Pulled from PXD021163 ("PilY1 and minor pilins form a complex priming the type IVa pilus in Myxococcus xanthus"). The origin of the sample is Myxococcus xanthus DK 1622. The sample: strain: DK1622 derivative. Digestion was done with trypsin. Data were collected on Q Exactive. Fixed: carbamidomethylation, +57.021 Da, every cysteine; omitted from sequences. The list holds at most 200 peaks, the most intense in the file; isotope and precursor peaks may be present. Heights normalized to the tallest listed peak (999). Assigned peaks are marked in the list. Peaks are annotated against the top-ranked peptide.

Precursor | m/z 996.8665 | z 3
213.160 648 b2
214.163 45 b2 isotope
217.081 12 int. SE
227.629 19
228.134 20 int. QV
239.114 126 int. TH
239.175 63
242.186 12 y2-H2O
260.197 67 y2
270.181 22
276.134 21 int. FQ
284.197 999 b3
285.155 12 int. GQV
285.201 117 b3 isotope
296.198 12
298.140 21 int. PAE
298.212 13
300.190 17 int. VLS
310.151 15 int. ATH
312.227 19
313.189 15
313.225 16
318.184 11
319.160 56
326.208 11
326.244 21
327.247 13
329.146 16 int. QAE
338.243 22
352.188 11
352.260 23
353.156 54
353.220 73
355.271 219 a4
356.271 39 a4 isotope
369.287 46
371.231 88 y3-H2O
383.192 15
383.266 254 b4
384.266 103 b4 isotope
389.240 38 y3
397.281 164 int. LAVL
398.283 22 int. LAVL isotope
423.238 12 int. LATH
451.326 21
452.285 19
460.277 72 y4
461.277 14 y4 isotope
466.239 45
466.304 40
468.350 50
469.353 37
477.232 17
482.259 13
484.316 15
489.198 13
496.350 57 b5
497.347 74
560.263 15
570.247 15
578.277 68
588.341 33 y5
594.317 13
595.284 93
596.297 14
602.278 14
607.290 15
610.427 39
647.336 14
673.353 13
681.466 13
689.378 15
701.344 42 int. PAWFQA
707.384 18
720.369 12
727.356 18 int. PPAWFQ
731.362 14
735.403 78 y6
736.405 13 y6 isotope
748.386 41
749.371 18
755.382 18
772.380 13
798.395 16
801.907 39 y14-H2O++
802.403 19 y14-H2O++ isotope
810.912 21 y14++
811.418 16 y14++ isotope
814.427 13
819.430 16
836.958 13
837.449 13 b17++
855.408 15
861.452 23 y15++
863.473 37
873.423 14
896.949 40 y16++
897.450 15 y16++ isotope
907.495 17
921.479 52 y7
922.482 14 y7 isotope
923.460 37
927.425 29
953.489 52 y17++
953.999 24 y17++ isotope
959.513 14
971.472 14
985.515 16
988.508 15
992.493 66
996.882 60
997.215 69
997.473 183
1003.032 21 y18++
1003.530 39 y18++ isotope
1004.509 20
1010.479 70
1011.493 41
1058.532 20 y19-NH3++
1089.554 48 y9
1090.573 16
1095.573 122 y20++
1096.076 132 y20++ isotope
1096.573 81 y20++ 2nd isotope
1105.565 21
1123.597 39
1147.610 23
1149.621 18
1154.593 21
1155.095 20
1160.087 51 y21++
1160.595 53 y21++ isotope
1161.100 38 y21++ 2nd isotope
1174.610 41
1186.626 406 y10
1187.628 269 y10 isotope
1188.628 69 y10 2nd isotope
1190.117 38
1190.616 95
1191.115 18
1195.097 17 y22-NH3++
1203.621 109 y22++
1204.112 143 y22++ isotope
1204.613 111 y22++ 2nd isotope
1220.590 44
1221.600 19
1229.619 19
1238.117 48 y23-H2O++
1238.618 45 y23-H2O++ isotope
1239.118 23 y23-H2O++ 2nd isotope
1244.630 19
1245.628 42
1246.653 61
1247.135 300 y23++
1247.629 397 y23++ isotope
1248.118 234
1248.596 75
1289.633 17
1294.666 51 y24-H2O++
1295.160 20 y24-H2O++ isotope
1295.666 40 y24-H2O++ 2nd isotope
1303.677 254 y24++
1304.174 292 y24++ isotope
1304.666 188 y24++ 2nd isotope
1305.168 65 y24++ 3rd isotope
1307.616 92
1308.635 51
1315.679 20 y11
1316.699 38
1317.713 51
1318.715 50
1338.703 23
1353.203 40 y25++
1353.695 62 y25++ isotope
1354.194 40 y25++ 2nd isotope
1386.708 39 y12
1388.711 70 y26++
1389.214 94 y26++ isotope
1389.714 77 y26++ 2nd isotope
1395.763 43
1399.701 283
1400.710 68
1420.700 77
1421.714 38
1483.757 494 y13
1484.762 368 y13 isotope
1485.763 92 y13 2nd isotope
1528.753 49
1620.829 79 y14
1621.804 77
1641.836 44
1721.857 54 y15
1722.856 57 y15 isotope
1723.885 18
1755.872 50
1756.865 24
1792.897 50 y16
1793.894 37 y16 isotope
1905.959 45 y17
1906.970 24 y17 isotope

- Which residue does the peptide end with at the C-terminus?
  K, that is, lysine.

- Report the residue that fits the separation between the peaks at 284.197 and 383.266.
  Delta = 99.069; match: valine (V) (residue mass 99.068).

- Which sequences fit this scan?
  #1 VLAVLSSEGQVLATHPAEPPAWFQAELK - secure

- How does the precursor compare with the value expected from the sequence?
  From the calculated m/z, 996.8658, an error of +0.7 ppm follows.

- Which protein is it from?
  Methyl-accepting protein RppA (rppA, Q1CZX9), residues 125 to 152.

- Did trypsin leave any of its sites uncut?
  It has none.